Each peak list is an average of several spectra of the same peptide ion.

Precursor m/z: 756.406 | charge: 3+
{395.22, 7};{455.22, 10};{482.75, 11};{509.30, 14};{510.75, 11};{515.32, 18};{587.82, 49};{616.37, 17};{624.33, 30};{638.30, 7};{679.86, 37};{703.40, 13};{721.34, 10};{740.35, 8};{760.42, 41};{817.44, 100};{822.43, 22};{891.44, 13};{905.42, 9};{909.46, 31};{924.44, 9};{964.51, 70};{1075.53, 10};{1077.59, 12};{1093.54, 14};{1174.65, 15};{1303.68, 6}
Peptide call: VAPQLDPSTPSPIFGGSTGGLLR
How sure: secure
Modified residues: none | Chemical formula: C101H163N27O32 | Share of listed intensity explained: 90% | Backbone bonds with an ion: 11 of 22 | Stretches of unproven order: V1-L5, P7-T9, P10-S11, G19-R23
Fragment matches:
m/z 515.32: y5
m/z 616.37: y6
m/z 703.40: y7
m/z 760.42: y8
m/z 817.44: y9
m/z 964.51: y10
m/z 482.75: y10(2+)
m/z 1077.59: y11
m/z 1174.65: y12
m/z 587.82: y12(2+)
m/z 679.86: y14(2+)
m/z 822.43: y17(2+)
m/z 509.30: b5
m/z 624.33: b6
m/z 909.46: b9
m/z 1093.54: b11
m/z 1303.68: b13
m/z 891.44: b9-H2O
m/z 1075.53: b11-H2O
m/z 395.22: int. PSPI
m/z 638.30: int. PQLDPS

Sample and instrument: organism=Zea mays. The spectra were recorded with CID fragmentation.